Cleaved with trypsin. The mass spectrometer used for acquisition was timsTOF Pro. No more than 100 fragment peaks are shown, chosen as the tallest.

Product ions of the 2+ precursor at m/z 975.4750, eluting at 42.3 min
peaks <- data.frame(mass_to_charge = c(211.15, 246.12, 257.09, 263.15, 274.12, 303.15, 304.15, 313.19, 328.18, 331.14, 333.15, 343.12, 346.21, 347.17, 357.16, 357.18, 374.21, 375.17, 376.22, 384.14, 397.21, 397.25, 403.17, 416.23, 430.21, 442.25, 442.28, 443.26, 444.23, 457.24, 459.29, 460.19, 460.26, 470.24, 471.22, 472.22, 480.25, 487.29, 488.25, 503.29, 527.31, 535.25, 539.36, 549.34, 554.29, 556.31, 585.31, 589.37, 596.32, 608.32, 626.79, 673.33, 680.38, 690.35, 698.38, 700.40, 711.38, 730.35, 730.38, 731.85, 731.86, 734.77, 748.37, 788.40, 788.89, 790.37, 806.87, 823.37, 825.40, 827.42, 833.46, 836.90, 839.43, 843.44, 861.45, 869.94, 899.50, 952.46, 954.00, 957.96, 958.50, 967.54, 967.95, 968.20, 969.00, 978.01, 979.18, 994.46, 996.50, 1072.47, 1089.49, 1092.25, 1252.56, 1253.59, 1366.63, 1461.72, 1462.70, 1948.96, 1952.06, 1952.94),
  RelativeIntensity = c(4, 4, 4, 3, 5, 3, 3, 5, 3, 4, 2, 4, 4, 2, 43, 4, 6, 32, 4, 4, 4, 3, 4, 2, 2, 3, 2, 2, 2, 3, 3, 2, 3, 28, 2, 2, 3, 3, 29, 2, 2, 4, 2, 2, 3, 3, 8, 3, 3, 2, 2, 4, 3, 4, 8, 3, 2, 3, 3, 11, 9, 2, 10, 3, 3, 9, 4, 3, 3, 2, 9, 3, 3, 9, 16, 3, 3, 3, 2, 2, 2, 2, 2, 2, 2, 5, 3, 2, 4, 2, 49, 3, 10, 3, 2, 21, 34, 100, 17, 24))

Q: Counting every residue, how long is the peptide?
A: Number of residues: 17.

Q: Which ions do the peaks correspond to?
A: y7 at 790.37; y10 +PAM at 1089.49; y11 +Y at 1252.56; y11^2 at 626.79; y13 +PL at 1462.70; y13^2 at 731.85; y14^2 +L at 788.40; b2 +C(cam)L at 274.12; b3 +T at 375.17; b4 +L at 488.25; b5 +P at 585.31; b6 +L at 698.38; b7 +Y at 861.45; b8 +P at 958.50; y10-NH3 at 1072.47; b3-H2O at 357.16; b4-H2O at 470.24; b6-H2O at 680.38; b7-H2O at 843.44; a2 at 246.12; a3 at 347.17; a4 at 460.26; a7 at 833.46; internal PLY at 374.21; internal LPLY at 487.29

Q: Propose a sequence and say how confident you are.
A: C(cam)LTLPLYPAMTNGDVER
Estimated probability: 99%

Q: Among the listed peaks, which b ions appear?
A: b2, b3, b4, b5, b6, b7 and b8.

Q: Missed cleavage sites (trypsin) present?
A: No.

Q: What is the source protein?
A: WecE-family cell wall biogenesis enzyme (CCNA_00234, A0A0H3C5G4), residues 360 to 376.